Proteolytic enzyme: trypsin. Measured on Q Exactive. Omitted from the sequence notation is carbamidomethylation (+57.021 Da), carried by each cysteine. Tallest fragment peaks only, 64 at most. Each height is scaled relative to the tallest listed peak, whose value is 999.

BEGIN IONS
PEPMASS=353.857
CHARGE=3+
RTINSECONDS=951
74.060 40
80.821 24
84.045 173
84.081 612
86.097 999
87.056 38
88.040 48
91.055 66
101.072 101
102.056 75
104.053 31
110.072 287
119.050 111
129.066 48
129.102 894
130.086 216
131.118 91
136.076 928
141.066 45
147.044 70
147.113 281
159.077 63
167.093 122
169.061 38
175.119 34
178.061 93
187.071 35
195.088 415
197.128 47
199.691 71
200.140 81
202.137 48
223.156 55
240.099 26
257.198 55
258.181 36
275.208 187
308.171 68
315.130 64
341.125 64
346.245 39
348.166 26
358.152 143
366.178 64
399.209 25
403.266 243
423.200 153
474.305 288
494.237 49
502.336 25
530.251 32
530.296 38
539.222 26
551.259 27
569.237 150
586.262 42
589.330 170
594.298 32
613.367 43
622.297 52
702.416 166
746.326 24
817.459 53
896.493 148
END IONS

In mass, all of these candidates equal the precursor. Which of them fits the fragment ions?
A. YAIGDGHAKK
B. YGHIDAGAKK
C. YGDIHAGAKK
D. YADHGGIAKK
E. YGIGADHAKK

Option B.

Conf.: high, 99%
Assigned peaks:
- 86.097: Imm-L/I
- 136.076: Imm-Y
- 129.102: y1-H2O
- 84.081: Imm-K-NH3
- 195.088: GH internal
- 474.305: y5
- 110.072: Imm-H
- 147.113: y1
- 403.266: y4
- 130.086: y1-NH3
- 275.208: y2
- 589.330: y6
- 702.416: y7
- 423.200: GHID internal
- 896.493: y9
- 358.152: b3
- 167.093: GH-CO internal
- 101.072: AG-CO internal
- 200.140: AK internal
- 308.171: GHI internal
- 315.130: DAGA internal
- 366.178: HID internal
- 159.077: DA-CO internal
- 257.198: y2-H2O
- 129.066: AG internal
- 88.040: Imm-D
- 202.137: y4++
- 586.262: b5
- 74.060: y1++
- 346.245: y3
- 258.181: y2-NH3
- 187.071: DA internal